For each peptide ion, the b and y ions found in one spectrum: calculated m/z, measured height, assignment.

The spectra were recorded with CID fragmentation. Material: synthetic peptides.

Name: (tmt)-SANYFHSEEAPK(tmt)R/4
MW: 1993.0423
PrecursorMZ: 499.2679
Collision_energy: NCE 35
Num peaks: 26
175.119 3 y1
315.218 2 y3^2+
317.202 2 b1
350.737 52 y4^2+
388.239 4 b2
394.886 47 y8^3+
415.258 16 y5^2+
443.909 11 y9^3+
475.240 16 b6^2+
479.780 20 y6^2+
502.282 9 b3
518.756 10 b7^2+
523.296 82 y7^2+
532.377 1 y2
536.277 2 y11^3+
559.956 3 y12^3+
583.277 21 b8^2+
591.825 100 y8^2+
607.318 14 b12^3+
629.430 2 y3
647.799 16 b9^2+
665.346 65 b4
683.317 4 b10^2+
700.467 2 y4
746.891 3 y10^2+
812.414 28 b5

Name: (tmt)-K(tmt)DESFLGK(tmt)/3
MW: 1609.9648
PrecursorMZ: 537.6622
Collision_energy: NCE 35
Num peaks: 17
294.218 5 b1^2+
351.731 100 b2^2+
376.276 17 y1
416.252 40 b3^2+
433.297 42 y2
459.768 22 b4^2+
546.381 20 y3
587.428 1 b1
589.845 32 b6^2+
618.355 5 b7^2+
693.450 10 y4
702.455 3 b2
780.482 13 y5
909.524 18 y6
918.530 3 b4
1024.551 2 y7
1065.598 1 b5

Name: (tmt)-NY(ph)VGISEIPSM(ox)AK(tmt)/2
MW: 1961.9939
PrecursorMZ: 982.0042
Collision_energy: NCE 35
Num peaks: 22
344.213 3 b1
376.276 9 y1
447.313 6 y2
587.243 9 b2
594.348 2 y3
681.380 2 y4
686.311 16 b3
743.333 8 b4
778.433 87 y5
856.417 34 b5
891.517 21 y6
943.449 5 b6
1020.560 7 y7
1072.491 19 b7
1107.592 21 y8
1185.575 100 b8
1220.676 3 y9
1277.697 15 y10
1282.628 2 b9
1376.766 5 y11
1587.733 4 b12
1619.795 2 y12